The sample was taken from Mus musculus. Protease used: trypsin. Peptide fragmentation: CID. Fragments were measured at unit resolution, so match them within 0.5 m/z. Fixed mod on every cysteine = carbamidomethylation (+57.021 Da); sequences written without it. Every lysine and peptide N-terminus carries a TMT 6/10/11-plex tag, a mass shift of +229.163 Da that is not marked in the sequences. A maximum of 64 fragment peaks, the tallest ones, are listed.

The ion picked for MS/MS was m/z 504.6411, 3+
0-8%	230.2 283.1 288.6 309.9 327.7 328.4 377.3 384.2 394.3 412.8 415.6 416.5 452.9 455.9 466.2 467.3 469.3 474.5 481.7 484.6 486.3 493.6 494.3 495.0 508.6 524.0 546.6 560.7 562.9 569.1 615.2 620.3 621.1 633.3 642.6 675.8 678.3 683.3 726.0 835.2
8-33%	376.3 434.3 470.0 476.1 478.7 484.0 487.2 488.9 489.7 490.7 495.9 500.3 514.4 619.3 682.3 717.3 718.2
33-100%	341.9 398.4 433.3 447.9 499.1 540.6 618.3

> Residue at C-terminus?
K, lysine.

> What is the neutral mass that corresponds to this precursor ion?
1510.901 Da, which is the difference m/z − 1.00728 multiplied by 3.

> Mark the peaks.
376.3: y1 +K; 433.3: y2 +G; 618.3: y4 +NA; 717.3: y5 +V; 682.3: b4; 341.9: b4^2+; 398.4: b5^2+ +L; 447.9: b6^2+ +V; 540.6: b8^2+ +NA; 487.2: y3-NH3; 495.9: b7-H2O^2+; 434.3: y2 iso1; 619.3: y4 iso1; 683.3: b4 iso1; 718.2: y5 iso1

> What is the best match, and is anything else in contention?
AFPHLVNAGK
Confidence: 98%